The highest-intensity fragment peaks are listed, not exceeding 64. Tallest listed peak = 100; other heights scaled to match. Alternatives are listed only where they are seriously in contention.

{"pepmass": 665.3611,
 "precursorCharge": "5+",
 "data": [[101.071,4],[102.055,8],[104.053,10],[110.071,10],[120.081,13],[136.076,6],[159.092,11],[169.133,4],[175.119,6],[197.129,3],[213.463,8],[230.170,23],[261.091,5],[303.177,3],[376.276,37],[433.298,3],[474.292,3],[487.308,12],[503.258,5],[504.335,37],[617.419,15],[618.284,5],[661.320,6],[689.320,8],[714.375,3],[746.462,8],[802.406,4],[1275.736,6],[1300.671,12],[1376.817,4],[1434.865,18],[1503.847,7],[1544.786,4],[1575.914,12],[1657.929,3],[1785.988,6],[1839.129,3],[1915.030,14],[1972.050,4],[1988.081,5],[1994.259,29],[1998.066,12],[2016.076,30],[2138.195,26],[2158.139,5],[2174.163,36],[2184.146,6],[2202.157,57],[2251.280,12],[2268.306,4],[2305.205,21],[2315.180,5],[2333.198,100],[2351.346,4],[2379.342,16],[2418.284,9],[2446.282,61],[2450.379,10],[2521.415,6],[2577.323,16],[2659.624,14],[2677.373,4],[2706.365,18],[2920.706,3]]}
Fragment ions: 376.276 -> y1, 504.335 -> y2, 617.419 -> y3, 746.462 -> y4, 1300.671 -> b9, 1657.929 -> b10, 1785.988 -> b11, 1915.030 -> b12, 2016.076 -> b13, 2202.157 -> b14, 2333.198 -> b15, 2446.282 -> b16, 2577.323 -> b17, 2706.365 -> b18, 487.308 -> y2-NH3, 1998.066 -> b13-H2O, 2184.146 -> b14-H2O, 2315.180 -> b15-H2O, 1988.081 -> a13, 2174.163 -> a14, 2305.205 -> a15, 2418.284 -> a16, 261.091 -> internal-ME, 101.071 -> imm Q, 102.055 -> imm E, 104.053 -> imm M, 159.092 -> imm W, 230.170 -> whole tag
What it could be:
#1 (tmt)-VIETNRENDK(tmt)QETWMLMELQK(tmt) - secure, 99%
PTMs: a TMT 6/10/11-plex tag on the N-terminus, a TMT 6/10/11-plex tag on K10 and a TMT 6/10/11-plex tag on K21
Calculated monoisotopic mass: 3321.7670 Da
Explained intensity: 67%
Bond coverage: 12 of 20
From protein: Desmoplakin (DSP, P15924)
Taxon: Homo sapiens

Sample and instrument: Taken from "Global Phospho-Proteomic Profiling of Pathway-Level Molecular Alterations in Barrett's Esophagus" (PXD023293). The analysed material came from Homo sapiens. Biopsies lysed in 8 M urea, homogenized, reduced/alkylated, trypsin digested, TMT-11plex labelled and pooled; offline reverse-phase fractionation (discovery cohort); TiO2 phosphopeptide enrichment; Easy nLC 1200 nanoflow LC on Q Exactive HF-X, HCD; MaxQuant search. Sample conditions: material: esophageal biopsy; multiplexed: Barrett's esophagus, paired adjacent normal and non-Barrett's control biopsies. Protease used: trypsin. Instrument for these spectra: Q Exactive HF-X. Charge deconvolution was applied to those fragments whose charge was readable.